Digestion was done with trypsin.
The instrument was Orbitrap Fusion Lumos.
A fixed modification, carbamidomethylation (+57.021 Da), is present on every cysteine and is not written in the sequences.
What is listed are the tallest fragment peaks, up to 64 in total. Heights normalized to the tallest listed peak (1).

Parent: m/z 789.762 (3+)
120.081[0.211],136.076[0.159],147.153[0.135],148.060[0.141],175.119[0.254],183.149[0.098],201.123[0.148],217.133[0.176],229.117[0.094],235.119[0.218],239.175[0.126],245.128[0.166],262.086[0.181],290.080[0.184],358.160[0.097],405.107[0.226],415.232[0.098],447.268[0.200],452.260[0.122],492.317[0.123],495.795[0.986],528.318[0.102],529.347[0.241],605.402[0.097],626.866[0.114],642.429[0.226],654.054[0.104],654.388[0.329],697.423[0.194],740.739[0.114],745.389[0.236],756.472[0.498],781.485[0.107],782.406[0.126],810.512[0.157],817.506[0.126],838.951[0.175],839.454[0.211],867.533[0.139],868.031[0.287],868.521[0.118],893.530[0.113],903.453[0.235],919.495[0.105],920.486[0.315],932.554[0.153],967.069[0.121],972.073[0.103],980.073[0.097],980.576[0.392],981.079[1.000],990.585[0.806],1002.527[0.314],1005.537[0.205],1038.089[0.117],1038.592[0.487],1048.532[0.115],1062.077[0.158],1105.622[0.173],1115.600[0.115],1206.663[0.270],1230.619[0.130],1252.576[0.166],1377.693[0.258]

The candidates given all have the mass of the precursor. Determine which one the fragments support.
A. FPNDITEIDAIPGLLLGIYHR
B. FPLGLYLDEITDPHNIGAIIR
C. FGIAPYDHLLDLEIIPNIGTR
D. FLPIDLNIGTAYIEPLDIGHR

B

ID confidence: 0.99
Peak annotations: y9 2+ (495.795); y9 (990.585); y7 (756.472); y16 2+ (920.486); y11 (1206.663); b12 (1377.693); y1 (175.119); y5 (529.347); y6 (642.429); int PH (235.119); y15 2+ 13C (839.454); imm. F (120.081); y18 2+ (1005.537); y8 2+ (447.268); a2 (217.133); y15 2+ (838.951); b2 (245.128); imm. Y (136.076); y19 2+ (1062.077); int LD-CO (201.123); y14 2+ (782.406); b9 (1048.532); y20 3+ (740.739); y8 (893.530); b8 (919.495); b5 (528.318); b4 (415.232); int LDE (358.160); int LD (229.117)